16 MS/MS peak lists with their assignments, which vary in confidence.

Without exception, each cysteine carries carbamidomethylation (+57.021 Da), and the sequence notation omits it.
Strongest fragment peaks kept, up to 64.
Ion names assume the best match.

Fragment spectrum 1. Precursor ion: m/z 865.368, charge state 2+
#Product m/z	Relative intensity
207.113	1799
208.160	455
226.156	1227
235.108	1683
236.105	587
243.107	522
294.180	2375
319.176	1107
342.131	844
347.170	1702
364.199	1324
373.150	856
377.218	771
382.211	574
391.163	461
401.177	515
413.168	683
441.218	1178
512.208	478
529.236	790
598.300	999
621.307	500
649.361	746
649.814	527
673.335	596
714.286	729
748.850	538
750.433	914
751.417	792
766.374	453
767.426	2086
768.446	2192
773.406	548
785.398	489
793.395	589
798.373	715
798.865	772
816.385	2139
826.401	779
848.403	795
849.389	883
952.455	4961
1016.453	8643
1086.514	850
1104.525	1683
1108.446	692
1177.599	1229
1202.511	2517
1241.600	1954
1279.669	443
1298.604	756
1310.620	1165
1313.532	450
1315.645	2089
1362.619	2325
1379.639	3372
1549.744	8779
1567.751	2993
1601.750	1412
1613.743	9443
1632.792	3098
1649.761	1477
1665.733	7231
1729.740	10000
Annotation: 294.180 is y(2)+ +FK, 441.218 is y(3)+ +M[Oxidation], 1016.453 is y(8)+, 1241.600 is y(10)+ +PK, 621.307 is y(10)++, 235.108 is b(2)+ +YA, 714.286 is b(6)+, 377.218 is y(3)-CH4SO+, 952.455 is y(8)-CH4SO+, 1177.599 is y(10)-CH4SO+, 1310.620 is y(11)-H3PO4+, 391.163 is b(4)-H3PO4+, 1108.446 is b(10)-H2O+, 207.113 is a(2)+, 816.385 is p-H3PO4++, 1729.740 is p+
Candidate: YASS[Phospho]PKPNNSYM[Oxidation]FK
Probability correct: 80%
Could also be: YAS[Phospho]SPKPNNSYM[Oxidation]FK - 10%
Species: Homo sapiens | Neutral mass: 1728.721 Da

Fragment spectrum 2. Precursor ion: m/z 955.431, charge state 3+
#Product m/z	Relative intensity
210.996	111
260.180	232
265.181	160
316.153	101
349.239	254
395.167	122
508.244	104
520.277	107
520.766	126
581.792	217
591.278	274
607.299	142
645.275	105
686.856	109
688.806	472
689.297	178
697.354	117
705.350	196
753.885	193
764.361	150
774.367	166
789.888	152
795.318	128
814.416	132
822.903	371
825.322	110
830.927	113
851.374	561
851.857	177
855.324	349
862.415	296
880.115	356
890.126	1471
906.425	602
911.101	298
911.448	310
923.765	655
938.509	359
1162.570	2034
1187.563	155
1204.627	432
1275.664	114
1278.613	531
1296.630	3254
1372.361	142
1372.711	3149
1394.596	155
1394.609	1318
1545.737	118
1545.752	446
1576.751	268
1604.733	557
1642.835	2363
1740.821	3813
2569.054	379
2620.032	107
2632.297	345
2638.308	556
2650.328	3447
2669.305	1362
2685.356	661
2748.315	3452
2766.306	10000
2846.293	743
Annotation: 764.361 is y(7)+, 851.374 is y(8)+ +S, 1162.570 is y(11)+ +PTI, 581.792 is y(11)++, 1275.664 is y(12)+ +L, 1372.711 is y(13)+ +P, 686.856 is y(13)++, 814.416 is b(7)+, 795.318 is b(13)++, 851.857 is b(14)++ +L, 520.277 is b(9)-H3PO4++, 607.299 is b(11)-H3PO4++, 1394.609 is b(12)-H3PO4+, 1604.733 is b(14)-H3PO4+
Candidate: LREQGTES[Phospho]RSST[Phospho]PLPTISSSAENTR
Probability correct: 40%
Could also be: LREQGTESRSS[Phospho]T[Phospho]PLPTISSSAENTR - 20%; LREQGTESRS[Phospho]ST[Phospho]PLPTISSSAENTR - 20%; LREQGT[Phospho]ESRSST[Phospho]PLPTISSSAENTR - 5%
Species: Homo sapiens | Neutral mass: 2863.271 Da

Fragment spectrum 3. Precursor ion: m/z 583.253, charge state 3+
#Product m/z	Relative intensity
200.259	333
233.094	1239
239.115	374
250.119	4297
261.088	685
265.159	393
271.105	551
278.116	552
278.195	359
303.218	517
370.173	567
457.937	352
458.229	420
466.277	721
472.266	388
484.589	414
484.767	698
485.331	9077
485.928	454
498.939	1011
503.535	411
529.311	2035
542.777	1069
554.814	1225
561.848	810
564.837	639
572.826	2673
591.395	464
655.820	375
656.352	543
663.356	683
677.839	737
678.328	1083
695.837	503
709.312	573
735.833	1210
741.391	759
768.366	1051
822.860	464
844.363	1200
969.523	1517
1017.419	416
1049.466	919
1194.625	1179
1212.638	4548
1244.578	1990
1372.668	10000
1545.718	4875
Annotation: 303.218 is y(2)+ +RK, 529.311 is y(4)+ +PE, 265.159 is y(4)++, 655.820 is y(10)++, 735.833 is y(11)++ +C, 278.116 is b(2)+ +NY, 741.391 is y(6)-H3PO4+, 1212.638 is y(10)-H3PO4+, 1372.668 is y(11)-H3PO4+, 768.366 is y(12)-H3PO4++, 261.088 is b(2)-NH3+, 250.119 is a(2)+
Candidate: NYCSLRDET[Phospho]PERK
Probability correct: 80%
Could also be: NYCS[Phospho]LRDETPERK - 15%
Species: Homo sapiens | Neutral mass: 1746.737 Da

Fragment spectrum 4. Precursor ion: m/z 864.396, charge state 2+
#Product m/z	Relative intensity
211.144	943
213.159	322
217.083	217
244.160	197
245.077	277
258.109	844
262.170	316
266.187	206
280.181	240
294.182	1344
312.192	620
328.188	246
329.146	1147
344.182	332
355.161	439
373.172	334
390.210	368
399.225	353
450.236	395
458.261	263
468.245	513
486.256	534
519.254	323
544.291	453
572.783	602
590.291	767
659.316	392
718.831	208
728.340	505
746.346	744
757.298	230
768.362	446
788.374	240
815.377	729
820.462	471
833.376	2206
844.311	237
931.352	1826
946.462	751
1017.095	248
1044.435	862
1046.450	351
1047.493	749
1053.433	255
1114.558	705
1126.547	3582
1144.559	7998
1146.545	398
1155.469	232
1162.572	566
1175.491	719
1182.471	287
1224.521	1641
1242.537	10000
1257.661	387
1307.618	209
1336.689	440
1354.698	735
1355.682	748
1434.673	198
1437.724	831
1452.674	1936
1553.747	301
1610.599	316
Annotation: 390.210 is y(3)+ +NTR, 519.254 is y(4)+ +E, 590.291 is y(5)+ +A, 931.352 is y(8)+ +SSS[Phospho], 1044.435 is y(9)+ +I, 1242.537 is y(11)+ +PT, 1452.674 is y(13)+ +PL, 373.172 is b(4)+, 486.256 is b(5)+ +L, 659.316 is y(6)-H3PO4+, 746.346 is y(7)-H3PO4+, 833.376 is y(8)-H3PO4+, 946.462 is y(9)-H3PO4+, 1144.559 is y(11)-H3PO4+, 1224.521 is y(11)-H2O+, 572.783 is y(11)-H3PO4++, 1354.698 is y(13)-H3PO4+, 1434.673 is y(13)-H2O+, 768.362 is y(14)-H2O++, 258.109 is b(3)-H2O+, 355.161 is b(4)-H2O+, 468.245 is b(5)-H2O+, 458.261 is a(5)+, 211.144 is int. PL, 294.182 is int. TPL-H2O, 312.192 is int. TPL, 399.225 is int. STPL
Candidate: SSTPLPTISSS[Phospho]AENTR
Probability correct: 95%
Could also be: SSTPLPTISS[Phospho]SAENTR - 5%
Molecular formula: C67H115N20O31P | Bond coverage: 8 of 15 | Species: Homo sapiens | Neutral mass: 1726.777 Da

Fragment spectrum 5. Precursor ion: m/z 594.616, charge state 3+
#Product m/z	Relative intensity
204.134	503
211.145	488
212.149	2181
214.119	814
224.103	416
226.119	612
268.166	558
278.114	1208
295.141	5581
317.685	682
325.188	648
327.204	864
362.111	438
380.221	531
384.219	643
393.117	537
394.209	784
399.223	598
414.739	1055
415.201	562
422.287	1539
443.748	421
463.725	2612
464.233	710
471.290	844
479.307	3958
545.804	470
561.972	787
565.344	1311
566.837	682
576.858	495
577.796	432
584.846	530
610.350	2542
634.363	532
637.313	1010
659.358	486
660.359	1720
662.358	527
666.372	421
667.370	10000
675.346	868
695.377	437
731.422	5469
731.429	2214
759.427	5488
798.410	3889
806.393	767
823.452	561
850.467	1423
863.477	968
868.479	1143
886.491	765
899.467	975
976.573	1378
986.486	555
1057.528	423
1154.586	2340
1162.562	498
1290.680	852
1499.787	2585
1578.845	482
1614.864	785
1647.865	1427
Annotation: 204.134 is y(2)+ +GK, 471.290 is y(5)+ +GPL, 659.358 is y(7)+ +GM, 806.393 is y(8)+ +M[Oxidation], 1162.562 is y(12)+, 1290.680 is y(13)+ +K, 695.377 is y(14)++ +V, 1614.864 is y(16)+ +PQ, 393.117 is b(3)+ +S[Phospho]PQ, 637.313 is y(13)-NH3++, 1499.787 is y(15)-H2O+, 295.141 is b(3)-H3PO4+, 394.209 is b(4)-H3PO4+
Candidate: S[Phospho]PQVKPASTM[Oxidation]GMGPLGK
Probability correct: 55%
Could also be: S[Phospho]PQVKPASTMGM[Oxidation]GPLGK - 40%
Species: Homo sapiens | Neutral mass: 1780.826 Da

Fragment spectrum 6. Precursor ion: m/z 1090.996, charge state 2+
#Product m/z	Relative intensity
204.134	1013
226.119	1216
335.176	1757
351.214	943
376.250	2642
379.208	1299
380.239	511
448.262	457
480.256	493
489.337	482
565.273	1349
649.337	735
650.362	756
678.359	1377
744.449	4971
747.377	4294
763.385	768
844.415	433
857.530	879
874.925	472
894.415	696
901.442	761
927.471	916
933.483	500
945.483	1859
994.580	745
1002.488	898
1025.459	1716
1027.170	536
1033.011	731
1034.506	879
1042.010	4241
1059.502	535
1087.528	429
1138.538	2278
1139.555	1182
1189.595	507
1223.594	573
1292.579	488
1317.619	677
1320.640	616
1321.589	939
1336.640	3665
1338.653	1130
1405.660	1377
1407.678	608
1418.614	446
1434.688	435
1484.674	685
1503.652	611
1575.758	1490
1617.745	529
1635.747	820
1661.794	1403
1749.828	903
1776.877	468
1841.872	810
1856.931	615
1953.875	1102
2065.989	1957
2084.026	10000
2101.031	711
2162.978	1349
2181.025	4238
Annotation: 204.134 is y(2)+ +GK, 335.176 is y(3)+ +M, 448.262 is y(4)+ +L, 649.337 is y(6)+ +SN, 763.385 is y(7)+ +N, 894.415 is y(8)+ +M, 1138.538 is y(10)+ +PF, 1336.640 is y(12)+ +PT, 1503.652 is y(13)+ +S[Phospho], 379.208 is b(4)+, 565.273 is b(6)+ +EG, 678.359 is b(7)+ +L, 1418.614 is b(13)+, 1405.660 is y(13)-H3PO4+, 1575.758 is y(15)-H3PO4+, 1841.872 is y(17)-H3PO4+, 747.377 is b(8)-H3PO4+, 945.483 is b(10)-H3PO4+, 1025.459 is b(10)-H2O+, 1189.595 is b(12)-H3PO4+, 1320.640 is b(13)-H3PO4+, 1434.688 is b(14)-H3PO4+, 1635.747 is b(16)-H3PO4+, 874.925 is b(17)-H3PO4++, 351.214 is a(4)+, 650.362 is a(7)+, 1042.010 is p-H3PO4++
Candidate: LGAHEGLS[Phospho]PTPFMNSNLMGK
Probability correct: 99%
Could also be: -
Molecular formula: C91H146N25O31PS2 | Bond coverage: 11 of 19 | Species: Homo sapiens | Neutral mass: 2179.977 Da

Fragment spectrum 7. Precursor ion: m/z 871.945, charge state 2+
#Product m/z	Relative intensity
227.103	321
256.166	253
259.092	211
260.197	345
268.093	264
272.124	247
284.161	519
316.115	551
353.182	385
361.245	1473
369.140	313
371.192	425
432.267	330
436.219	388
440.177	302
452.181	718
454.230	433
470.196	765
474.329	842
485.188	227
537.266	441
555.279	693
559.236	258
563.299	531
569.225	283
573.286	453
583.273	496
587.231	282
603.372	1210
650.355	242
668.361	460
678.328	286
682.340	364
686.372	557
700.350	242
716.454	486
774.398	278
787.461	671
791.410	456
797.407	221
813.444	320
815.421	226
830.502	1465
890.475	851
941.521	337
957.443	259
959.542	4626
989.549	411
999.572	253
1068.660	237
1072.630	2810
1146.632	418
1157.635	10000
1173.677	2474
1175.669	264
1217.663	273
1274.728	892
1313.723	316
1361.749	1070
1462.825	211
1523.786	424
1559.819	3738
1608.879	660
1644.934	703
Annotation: 260.197 is y(2)+ +IK, 361.245 is y(3)+ +T, 474.329 is y(4)+ +I, 603.372 is y(5)+ +E, 716.454 is y(6)+ +I, 830.502 is y(7)+ +N, 959.542 is y(8)+ +E, 1072.630 is y(9)+ +I, 1173.677 is y(10)+ +T, 1274.728 is y(11)+ +T, 1361.749 is y(12)+ +S, 941.521 is y(8)-H2O+, 284.161 is b(3)-H3PO4+, 371.192 is b(4)-H3PO4+, 573.286 is b(6)-H3PO4+, 686.372 is b(7)-H3PO4+, 815.421 is b(8)-H3PO4+
Candidate: LS[Phospho]TSTTIENIEITIK
Probability correct: 80%
Could also be: LST[Phospho]STTIENIEITIK - 15%
Species: Homo sapiens | Neutral mass: 1741.875 Da

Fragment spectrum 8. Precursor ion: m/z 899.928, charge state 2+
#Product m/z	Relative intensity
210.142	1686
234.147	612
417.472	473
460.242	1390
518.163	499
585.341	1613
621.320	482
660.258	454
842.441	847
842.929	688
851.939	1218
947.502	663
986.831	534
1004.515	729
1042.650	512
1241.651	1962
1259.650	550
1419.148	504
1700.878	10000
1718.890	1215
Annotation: 234.147 is y(2)+ +SK, 460.242 is y(4)+ +PE, 585.341 is b(5)+, 947.502 is b(8)+ +PHQ, 1004.515 is b(9)+ +G, 1241.651 is b(12)-H3PO4+, 621.320 is b(12)-H3PO4++
Candidate: RVSLEPHQGPGT[Phospho]PESK
Probability correct: 90%
Could also be: -
Molecular formula: C73H120N23O28P | Bond coverage: 5 of 15 | Species: Homo sapiens | Neutral mass: 1797.841 Da

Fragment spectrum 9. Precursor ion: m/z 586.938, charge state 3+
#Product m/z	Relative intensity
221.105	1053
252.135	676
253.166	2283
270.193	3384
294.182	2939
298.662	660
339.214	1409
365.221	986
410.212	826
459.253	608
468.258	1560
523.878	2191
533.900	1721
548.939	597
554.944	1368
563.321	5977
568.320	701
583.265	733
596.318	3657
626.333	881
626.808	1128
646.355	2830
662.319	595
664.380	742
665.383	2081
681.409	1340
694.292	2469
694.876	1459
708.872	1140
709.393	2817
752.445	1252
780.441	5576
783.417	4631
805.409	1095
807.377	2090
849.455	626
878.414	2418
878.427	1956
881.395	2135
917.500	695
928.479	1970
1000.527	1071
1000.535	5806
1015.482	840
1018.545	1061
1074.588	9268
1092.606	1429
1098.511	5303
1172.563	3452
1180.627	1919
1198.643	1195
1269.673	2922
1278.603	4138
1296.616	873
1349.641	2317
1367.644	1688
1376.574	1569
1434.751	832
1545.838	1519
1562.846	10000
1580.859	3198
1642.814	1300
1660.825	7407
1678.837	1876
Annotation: 294.182 is y(2)+ +FK, 365.221 is y(3)+ +A, 563.321 is y(5)+ +PT, 881.395 is y(7)+ +HT[Phospho], 270.193 is b(2)+ +RL, 694.292 is b(5)+ +S[Phospho]EQ, 807.377 is b(6)+ +L, 878.414 is b(7)+ +A, 1015.482 is b(8)+ +H, 646.355 is y(6)-H3PO4+, 783.417 is y(7)-H3PO4+, 253.166 is b(2)-NH3+, 339.214 is b(3)-H3PO4+, 468.258 is b(4)-H3PO4+, 596.318 is b(5)-H3PO4+, 298.662 is b(5)-H3PO4++, 780.441 is b(7)-H3PO4+, 917.500 is b(8)-H3PO4+, 459.253 is b(8)-H3PO4++, 1098.511 is b(9)-H3PO4+, 1296.616 is b(11)-H3PO4+, 1376.574 is b(11)-H2O+, 1367.644 is b(12)-H3PO4+
Candidate: RLS[Phospho]EQLAHT[Phospho]PTAFK
Probability correct: 99%
Could also be: -
Molecular formula: C71H117N21O27P2 | Bond coverage: 8 of 13 | Species: Homo sapiens | Neutral mass: 1757.792 Da

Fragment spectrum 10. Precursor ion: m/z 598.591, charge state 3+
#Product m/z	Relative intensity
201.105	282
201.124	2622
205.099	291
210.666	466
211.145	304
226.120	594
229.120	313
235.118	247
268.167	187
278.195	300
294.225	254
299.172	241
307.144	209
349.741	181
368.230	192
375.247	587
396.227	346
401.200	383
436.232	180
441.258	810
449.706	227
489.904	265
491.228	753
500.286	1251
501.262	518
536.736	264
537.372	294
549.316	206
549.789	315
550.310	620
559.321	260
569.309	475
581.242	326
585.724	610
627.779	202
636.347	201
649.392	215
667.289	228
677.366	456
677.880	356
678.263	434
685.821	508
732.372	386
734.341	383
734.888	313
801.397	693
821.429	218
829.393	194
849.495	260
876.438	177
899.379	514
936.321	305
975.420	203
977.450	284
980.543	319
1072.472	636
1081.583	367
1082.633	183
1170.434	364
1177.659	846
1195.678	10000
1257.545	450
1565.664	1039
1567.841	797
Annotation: 307.144 is y(2)+ +CK, 491.228 is y(4)+ +PS, 936.321 is y(7)+ +YDS[Phospho], 1170.434 is y(9)+ +PH, 585.724 is y(9)++, 678.263 is y(11)++ +GQ, 1565.664 is y(13)+ +PL, 229.120 is b(2)+ +DL, 1072.472 is y(9)-H3PO4+, 536.736 is y(9)-H3PO4++, 1257.545 is y(11)-H3PO4+, 685.821 is y(12)-H3PO4++, 734.341 is y(13)-H3PO4++, 201.124 is a(2)+, 268.167 is int. PLG, 299.172 is int. LGQ, 396.227 is int. PLGQ
Candidate: DLPLGQPHYDS[Phospho]PSCK
Probability correct: 98%
Could also be: -
Molecular formula: C74H113N20O28PS | Bond coverage: 6 of 14 | Species: Homo sapiens | Neutral mass: 1792.751 Da

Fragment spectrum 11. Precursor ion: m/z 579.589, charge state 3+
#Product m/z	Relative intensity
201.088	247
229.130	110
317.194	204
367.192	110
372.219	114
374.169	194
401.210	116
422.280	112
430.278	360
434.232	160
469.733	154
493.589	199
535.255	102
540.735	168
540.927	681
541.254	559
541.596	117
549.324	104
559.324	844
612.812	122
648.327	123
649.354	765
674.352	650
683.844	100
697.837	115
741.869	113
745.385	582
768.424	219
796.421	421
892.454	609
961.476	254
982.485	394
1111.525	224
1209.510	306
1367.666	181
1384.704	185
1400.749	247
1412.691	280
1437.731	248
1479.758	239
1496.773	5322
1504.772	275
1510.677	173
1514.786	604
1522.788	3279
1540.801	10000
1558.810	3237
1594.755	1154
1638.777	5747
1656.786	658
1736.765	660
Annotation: 317.194 is y(3)+ +AAR, 430.278 is y(4)+ +L, 559.324 is y(5)+ +E, 674.352 is y(6)+ +D, 745.385 is y(7)+ +A, 892.454 is y(8)+ +F, 229.130 is y(2)-NH3+, 961.476 is y(9)-H3PO4+, 374.169 is b(6)-H3PO4++, 540.735 is b(9)-H3PO4++, 1209.510 is b(10)-H3PO4+, 1736.765 is p+
Candidate: RS[Phospho]RPTS[Phospho]FADELAAR
Probability correct: 55%
Could also be: RSRPT[Phospho]S[Phospho]FADELAAR - 20%; RS[Phospho]RPT[Phospho]SFADELAAR - 15%
Neutral mass: 1735.745 Da

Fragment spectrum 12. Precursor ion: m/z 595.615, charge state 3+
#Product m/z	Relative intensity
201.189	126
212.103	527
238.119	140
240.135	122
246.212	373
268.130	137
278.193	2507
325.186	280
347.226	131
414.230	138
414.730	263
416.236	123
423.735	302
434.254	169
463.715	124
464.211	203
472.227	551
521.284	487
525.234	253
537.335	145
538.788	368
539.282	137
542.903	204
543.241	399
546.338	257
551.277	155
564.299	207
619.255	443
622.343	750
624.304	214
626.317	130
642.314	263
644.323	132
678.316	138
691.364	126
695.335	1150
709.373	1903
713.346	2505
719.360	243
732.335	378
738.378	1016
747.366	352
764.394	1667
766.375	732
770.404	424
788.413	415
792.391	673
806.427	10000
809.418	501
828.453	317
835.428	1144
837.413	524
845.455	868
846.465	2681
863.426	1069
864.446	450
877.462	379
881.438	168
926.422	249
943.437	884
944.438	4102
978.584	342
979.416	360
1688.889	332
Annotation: 347.226 is y(3)+ +TVK, 434.254 is y(4)+ +S, 521.284 is y(5)+ +S, 622.343 is y(6)+ +T, 709.373 is y(7)+ +S, 806.427 is y(8)+ +P, 877.462 is y(9)+ +A, 644.323 is b(6)+, 979.416 is b(9)+ +S[Phospho]PA, 691.364 is y(7)-H2O+, 788.413 is y(8)-H2O+, 240.135 is b(2)-H2O+, 626.317 is b(6)-H2O+, 713.346 is b(7)-H3PO4+, 881.438 is b(9)-H3PO4+
Candidate: KEVDATS[Phospho]PAPSTSSTVK
Probability correct: 98%
Could also be: -
Molecular formula: C71H122N19O32P | Bond coverage: 8 of 16 | Species: Homo sapiens | Neutral mass: 1783.823 Da

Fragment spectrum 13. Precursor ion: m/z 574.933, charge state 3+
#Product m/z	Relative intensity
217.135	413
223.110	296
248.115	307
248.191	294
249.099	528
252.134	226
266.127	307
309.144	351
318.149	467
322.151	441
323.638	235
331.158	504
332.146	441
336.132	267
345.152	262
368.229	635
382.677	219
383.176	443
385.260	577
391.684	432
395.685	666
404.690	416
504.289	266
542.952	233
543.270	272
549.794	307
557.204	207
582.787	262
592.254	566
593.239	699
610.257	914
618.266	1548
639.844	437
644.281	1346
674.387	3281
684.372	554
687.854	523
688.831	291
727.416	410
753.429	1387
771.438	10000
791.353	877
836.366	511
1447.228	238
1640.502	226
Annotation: 385.260 is y(3)+ +PLR, 674.387 is y(6)+ +TST, 771.438 is y(7)+ +P, 266.127 is b(2)+ +QH, 368.229 is y(3)-NH3+, 753.429 is y(7)-H2O+, 582.787 is y(10)-H2O++, 248.115 is b(2)-H2O+, 249.099 is b(2)-NH3+, 336.132 is b(3)-NH3+, 610.257 is b(6)-H3PO4+
Candidate: QHSSTS[Phospho]PFPTSTPLR
Probability correct: 65%
Could also be: QHSST[Phospho]SPFPTSTPLR - 10%; QHSS[Phospho]TSPFPTSTPLR - 10%
Species: Homo sapiens | Neutral mass: 1721.777 Da

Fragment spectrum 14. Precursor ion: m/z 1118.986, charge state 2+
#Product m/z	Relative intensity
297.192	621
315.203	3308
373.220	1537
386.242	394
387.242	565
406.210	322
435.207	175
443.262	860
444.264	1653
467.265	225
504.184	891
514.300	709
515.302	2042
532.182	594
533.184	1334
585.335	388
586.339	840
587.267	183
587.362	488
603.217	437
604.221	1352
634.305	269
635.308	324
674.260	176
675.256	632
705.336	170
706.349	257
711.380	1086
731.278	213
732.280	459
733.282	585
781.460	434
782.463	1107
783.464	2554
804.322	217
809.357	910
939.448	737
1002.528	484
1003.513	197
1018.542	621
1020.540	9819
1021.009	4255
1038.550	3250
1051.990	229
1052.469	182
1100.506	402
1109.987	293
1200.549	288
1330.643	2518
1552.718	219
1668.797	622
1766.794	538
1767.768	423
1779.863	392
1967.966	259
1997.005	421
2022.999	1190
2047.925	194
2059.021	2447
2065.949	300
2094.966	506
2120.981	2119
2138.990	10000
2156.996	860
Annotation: 373.220 is y(3)+ +PTR, 809.357 is y(7)+, 587.267 is b(5)+, 939.448 is b(9)+, 711.380 is y(7)-H3PO4+, 1200.549 is y(12)-H3PO4+, 1552.718 is y(16)-H3PO4+, 1779.863 is y(18)-H3PO4+, 1330.643 is b(14)-H3PO4+, 1766.794 is b(18)-H3PO4+, 1109.987 is p-H2O++
Candidate: TEEARPSPAPGPGT[Phospho]PTGT[Phospho]PTR
Probability correct: 80%
Could also be: TEEARPSPAPGPGT[Phospho]PT[Phospho]GTPTR - 10%
Species: Homo sapiens | Neutral mass: 2235.957 Da

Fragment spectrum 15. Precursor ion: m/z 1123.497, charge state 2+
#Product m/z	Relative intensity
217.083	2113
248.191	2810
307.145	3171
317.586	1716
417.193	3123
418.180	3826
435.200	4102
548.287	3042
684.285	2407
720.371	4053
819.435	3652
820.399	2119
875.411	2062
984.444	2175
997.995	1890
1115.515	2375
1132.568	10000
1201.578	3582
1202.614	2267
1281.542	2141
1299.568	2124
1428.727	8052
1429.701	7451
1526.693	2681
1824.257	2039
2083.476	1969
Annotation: 307.145 is y(2)+ +CK, 435.200 is y(3)+ +Q, 548.287 is y(4)+ +I, 720.371 is y(6)+ +TA, 819.435 is y(7)+ +V, 1132.568 is y(10)+ +PSE, 1299.568 is y(11)+ +S[Phospho], 1526.693 is y(14)+ +GGL, 820.399 is y(15)++ +L, 217.083 is b(2)+ +SE, 417.193 is y(3)-H2O+, 418.180 is y(3)-NH3+, 1201.578 is y(11)-H3PO4+, 1428.727 is y(14)-H3PO4+
Candidate: SESTDSLGGLS[Phospho]PSEVTAIQCK
Probability correct: 99%
Could also be: -
Molecular formula: C88H149N24O40PS | Bond coverage: 10 of 20 | Species: Homo sapiens | Neutral mass: 2244.979 Da

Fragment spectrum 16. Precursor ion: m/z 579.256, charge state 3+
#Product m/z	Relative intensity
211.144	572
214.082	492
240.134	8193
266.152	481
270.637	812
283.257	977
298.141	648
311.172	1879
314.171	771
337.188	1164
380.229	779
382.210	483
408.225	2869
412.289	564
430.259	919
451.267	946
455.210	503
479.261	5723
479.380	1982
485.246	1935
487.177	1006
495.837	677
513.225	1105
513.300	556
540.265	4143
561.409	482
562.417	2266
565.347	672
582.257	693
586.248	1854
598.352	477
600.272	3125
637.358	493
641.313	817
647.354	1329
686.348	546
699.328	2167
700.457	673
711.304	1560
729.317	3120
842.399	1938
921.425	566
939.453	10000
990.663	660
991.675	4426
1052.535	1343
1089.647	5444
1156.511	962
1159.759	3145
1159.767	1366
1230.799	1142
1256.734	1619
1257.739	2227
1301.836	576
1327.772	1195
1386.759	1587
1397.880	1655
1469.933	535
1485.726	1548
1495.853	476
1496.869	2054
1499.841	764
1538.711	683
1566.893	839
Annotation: 485.246 is y(5)+, 600.272 is y(6)+ +D, 729.317 is y(7)+ +E, 842.399 is y(8)+ +L, 939.453 is y(9)+ +P, 1052.535 is y(10)+ +L, 582.257 is y(6)-H2O+, 711.304 is y(7)-H2O+, 1538.711 is y(16)-H3PO4+, 586.248 is b(7)-H3PO4+, 699.328 is b(8)-H3PO4+, 455.210 is int. PLED
Candidate: VSGS[Phospho]SGELPLEDGGSHK
Probability correct: 40%
Could also be: VS[Phospho]GSSGELPLEDGGSHK - 30%; VSGSS[Phospho]GELPLEDGGSHK - 20%
Species: Homo sapiens | Neutral mass: 1734.746 Da

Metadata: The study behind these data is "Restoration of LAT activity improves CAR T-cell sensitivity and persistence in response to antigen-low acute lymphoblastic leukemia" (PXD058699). The sample originates from Homo sapiens. SDS/TCEP lysis, SP3 digestion with Lys-C/trypsin, TiO2 then Fe-NTA phosphopeptide enrichment, high-pH C18 fractionation into 12 concatenated fractions; SILAC (light/medium/heavy) analysed on Q Exactive HF-X. Proteolysis was carried out with trypsin. The measurements were made on Q Exactive HF-X. Multiply charged fragments may be listed at their singly charged m/z, since the data were charge-deconvoluted.